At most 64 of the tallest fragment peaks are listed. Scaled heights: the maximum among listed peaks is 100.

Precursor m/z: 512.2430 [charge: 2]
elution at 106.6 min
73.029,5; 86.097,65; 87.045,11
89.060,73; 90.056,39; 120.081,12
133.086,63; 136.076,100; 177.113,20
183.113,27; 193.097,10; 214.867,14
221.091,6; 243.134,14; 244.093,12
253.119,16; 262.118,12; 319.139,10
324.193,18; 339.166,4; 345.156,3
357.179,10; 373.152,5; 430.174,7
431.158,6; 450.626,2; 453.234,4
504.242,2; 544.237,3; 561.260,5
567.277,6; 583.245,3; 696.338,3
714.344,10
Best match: (-17.03)-QVLENFGYA (99%)
Monoisotopic mass: 1022.4709 Da
Error: +0.5 ppm
Bond coverage: 6 of 8
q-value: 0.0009
From protein: 60S ribosomal protein L13, putative (PF3D7_1004000, Q8IJZ7)
Position in protein: 194-202
Measured neutral mass: 1022.471 Da
Fragment matches: 90.056 = y1 +A | 253.119 = y2 +Y | 324.193 = b3 +(-17.03)-QVL | 453.234 = b4 +E | 567.277 = b5 +N | 714.344 = b6 +F | 193.097 = b2-H2O | 696.338 = b6-H2O | 183.113 = a2 | 221.091 = int. GY | 243.134 = int. LE | 244.093 = int. EN | 262.118 = int. NF | 319.139 = int. NFG | 339.166 = int. LEN-H2O | 357.179 = int. LEN | 504.242 = int. LENF | 86.097 = imm L/I | 120.081 = imm F | 136.076 = imm Y

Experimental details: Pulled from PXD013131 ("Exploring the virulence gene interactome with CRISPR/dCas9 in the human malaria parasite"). Source species: Plasmodium falciparum 3D7. Experimental condition: strain: 3D7. Peptides were produced with trypsin as the protease. Instrument: Q Exactive HF-X (fragmentation by HCD).